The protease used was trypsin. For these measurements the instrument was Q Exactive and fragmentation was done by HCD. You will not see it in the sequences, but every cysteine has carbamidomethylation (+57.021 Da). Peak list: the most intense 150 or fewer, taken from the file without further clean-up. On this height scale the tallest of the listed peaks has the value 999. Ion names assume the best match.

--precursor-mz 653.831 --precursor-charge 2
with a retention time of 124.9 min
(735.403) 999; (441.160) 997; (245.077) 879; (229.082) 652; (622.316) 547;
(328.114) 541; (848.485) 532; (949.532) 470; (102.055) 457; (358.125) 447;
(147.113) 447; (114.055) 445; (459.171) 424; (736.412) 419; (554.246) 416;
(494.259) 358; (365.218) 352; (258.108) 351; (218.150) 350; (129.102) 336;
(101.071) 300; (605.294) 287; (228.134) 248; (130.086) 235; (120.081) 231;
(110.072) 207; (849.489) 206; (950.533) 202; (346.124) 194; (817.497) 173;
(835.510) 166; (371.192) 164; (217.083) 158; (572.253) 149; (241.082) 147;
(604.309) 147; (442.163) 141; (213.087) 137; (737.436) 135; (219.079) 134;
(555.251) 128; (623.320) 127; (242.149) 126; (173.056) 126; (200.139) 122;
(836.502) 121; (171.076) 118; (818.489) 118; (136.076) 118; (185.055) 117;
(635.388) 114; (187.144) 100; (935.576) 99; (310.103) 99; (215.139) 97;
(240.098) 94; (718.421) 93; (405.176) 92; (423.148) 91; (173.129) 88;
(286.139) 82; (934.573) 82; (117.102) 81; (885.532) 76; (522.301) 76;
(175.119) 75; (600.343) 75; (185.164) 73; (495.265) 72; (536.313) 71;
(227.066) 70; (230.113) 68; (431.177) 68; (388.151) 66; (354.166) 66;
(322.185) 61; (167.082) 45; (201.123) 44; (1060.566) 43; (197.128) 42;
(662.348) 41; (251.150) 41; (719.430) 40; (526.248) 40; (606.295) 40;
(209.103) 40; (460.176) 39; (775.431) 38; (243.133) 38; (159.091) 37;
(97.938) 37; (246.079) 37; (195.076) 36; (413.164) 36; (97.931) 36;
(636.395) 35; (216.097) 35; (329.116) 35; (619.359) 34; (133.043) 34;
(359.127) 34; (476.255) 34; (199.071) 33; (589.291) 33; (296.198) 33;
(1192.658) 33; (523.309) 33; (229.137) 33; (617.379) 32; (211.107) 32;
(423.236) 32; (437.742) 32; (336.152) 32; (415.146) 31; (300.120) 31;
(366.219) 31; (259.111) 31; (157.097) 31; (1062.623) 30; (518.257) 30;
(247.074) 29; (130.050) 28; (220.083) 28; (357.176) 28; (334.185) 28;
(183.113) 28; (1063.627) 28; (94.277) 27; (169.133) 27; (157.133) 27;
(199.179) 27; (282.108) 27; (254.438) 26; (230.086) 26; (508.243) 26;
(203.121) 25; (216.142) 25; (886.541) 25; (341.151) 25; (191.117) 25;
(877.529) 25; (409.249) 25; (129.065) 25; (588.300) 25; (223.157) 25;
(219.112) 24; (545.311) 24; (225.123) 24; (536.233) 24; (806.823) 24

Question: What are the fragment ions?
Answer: {"147.113": "y1 +K", "218.150": "y2 +A", "365.218": "y3 +F", "494.259": "y4 +E", "622.316": "y5 +Q", "735.403": "y6 +I", "848.485": "y7 +L", "949.532": "y8 +T", "114.055": "b1 +[Acetyl]-A", "229.082": "b2 +D", "358.125": "b3 +E", "459.171": "b4 +T", "572.253": "b5 +L", "129.102": "y1-H2O", "130.086": "y1-NH3", "200.139": "y2-H2O", "201.123": "y2-NH3", "476.255": "y4-H2O", "604.309": "y5-H2O", "605.294": "y5-NH3", "1060.566": "y9-H2O", "588.300": "y10-H2O++", "441.160": "b4-H2O", "554.246": "b5-H2O", "431.177": "a4", "187.144": "internal TL-CO", "191.117": "internal FA-CO", "197.128": "internal TL-H2O", "215.139": "internal TL", "217.083": "internal DE-CO", "219.112": "internal FA", "227.066": "internal DE-H2O", "230.113": "internal QE-CO", "240.098": "internal QE-H2O", "242.149": "internal IQ", "245.077": "internal DE", "258.108": "internal QE", "328.114": "internal DET-H2O", "346.124": "internal DET", "371.192": "internal IQE", "405.176": "internal QEF", "518.257": "internal IQEF", "101.071": "immonium Q", "102.055": "immonium E", "120.081": "immonium F", "216.142": "internal TL isotope", "230.086": "b2 isotope", "246.079": "internal DE isotope", "259.111": "internal QE isotope", "329.116": "internal DET-H2O isotope", "359.127": "b3 isotope", "366.219": "y3 isotope", "442.163": "b4-H2O isotope", "460.176": "b4 isotope", "495.265": "y4 isotope", "555.251": "b5-H2O isotope", "606.295": "y5-NH3 isotope", "623.320": "y5 isotope", "736.412": "y6 isotope", "849.489": "y7 isotope", "950.533": "y8 isotope"}

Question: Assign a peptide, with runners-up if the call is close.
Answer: [Acetyl]-ADETLIQEFAK [almost certain, 99%]

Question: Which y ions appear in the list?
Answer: y1, y2, y3, y4, y5, y6, y7 and y8.